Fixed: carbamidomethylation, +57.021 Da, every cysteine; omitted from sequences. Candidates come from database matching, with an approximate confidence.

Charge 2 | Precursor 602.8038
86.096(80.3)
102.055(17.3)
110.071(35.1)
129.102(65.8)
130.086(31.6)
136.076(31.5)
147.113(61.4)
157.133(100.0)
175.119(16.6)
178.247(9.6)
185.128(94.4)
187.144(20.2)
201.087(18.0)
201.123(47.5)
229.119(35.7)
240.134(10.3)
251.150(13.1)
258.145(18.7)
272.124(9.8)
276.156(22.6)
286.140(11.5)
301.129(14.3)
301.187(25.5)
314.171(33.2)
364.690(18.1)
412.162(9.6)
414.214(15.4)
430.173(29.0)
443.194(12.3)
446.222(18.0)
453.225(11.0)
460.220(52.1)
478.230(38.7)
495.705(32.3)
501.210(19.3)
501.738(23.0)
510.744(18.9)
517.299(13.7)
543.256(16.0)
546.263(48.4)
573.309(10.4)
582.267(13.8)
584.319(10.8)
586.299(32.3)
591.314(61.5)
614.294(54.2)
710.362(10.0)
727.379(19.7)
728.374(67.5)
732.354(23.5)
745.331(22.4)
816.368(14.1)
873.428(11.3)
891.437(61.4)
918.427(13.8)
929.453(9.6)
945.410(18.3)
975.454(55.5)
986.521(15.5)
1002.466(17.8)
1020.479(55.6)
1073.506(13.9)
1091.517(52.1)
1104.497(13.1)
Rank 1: LAEYHLW[Oxidation]EK
Certainty: fairly confident, 90%
Modified residues: oxidation on W7
Chemical formula: C57H81N13O16
Matched intensity: 77%
Bond coverage: 8 of 8
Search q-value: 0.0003
Observed mass: 1203.593 Da
Order taken from the database: none
Peak identities: y1 (147.11); y2 (276.16); y3 (478.23); y4 (591.31); y5 (728.37); y5++ (364.69); y6 (891.44); y6++ (446.22); y7 (1020.48); y7++ (510.74); y8 (1091.52); y8++ (546.26); b2 (185.13); b3 (314.17); b5 (614.29); b6 (727.38); b7 (929.45); y1-H2O (129.10); y1-NH3 (130.09); y2-H2O (258.15); y3-H2O (460.22); y4-H2O (573.31); y5-H2O (710.36); y6-H2O (873.43); y7-H2O (1002.47); y7-H2O++ (501.74); y8-H2O (1073.51); a2 (157.13); a5 (586.30); internal-AE (201.09); internal-HL (251.15); internal-YH (301.13); internal-EYH-H2O (412.16); internal-YHL (414.21); internal-EYH (430.17); internal-HLW[Oxidation] (453.23); internal-AEYH (501.21); internal-EYHL (543.26); internal-HLW[Oxidation]E (582.27); immonium L/I (86.10); immonium E (102.06); immonium H (110.07); immonium Y (136.08)

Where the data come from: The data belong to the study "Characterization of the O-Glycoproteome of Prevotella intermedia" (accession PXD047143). Sample from Prevotella intermedia ATCC 25611 = DSM 20706. Sample conditions: strain: ATCC 25611. Digestion enzyme: trypsin. Spectra from Orbitrap Fusion Lumos, fragmentation method HCD.